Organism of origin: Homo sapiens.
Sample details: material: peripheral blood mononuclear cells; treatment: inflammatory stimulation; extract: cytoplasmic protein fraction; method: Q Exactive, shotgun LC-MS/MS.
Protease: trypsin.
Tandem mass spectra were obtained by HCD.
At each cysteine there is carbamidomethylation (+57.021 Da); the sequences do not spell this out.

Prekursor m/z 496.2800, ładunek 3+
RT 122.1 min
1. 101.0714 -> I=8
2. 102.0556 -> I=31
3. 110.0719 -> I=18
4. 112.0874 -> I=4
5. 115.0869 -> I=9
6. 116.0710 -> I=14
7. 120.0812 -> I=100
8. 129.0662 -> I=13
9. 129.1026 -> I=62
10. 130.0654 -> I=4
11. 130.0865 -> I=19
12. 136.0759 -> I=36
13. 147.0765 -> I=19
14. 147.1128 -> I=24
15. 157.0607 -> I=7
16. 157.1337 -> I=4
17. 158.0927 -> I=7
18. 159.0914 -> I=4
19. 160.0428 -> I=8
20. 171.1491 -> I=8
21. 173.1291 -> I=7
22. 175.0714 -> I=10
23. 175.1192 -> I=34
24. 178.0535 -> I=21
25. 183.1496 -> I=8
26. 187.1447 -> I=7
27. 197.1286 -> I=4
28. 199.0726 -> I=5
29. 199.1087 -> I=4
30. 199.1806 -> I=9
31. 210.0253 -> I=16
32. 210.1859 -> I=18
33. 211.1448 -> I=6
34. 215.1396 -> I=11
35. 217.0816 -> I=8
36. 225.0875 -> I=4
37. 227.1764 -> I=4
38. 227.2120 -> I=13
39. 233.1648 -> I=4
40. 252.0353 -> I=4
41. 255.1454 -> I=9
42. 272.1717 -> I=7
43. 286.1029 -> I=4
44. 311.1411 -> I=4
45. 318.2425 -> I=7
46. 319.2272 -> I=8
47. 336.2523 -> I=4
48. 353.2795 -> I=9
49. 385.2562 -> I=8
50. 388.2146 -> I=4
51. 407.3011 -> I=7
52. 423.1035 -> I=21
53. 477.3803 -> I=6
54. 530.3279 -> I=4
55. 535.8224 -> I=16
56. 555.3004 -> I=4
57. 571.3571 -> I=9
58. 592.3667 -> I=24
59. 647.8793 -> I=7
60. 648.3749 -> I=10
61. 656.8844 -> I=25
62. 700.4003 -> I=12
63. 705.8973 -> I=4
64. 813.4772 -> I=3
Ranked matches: {"SSELTRLESVLPR": "99%"}
Share of listed intensity explained: 30% | Backbone bonds with an ion: 9 of 12 | Taxon: Homo sapiens | Measured neutral mass: 1485.818 Da
Ion assignments:
175.12,y1
272.17,y2
385.26,y3
571.36,y5
700.40,y6
813.48,y7
535.82,y9(2+)
592.37,y10(2+)
656.88,y11(2+)
175.07,b2
158.09,y1-17
255.15,y2-17
647.88,y11-18(2+)
648.37,y11-17(2+)
157.06,b2-18
286.10,b3-18
147.08,a2
102.06,Imm-E
112.09,Imm-R-17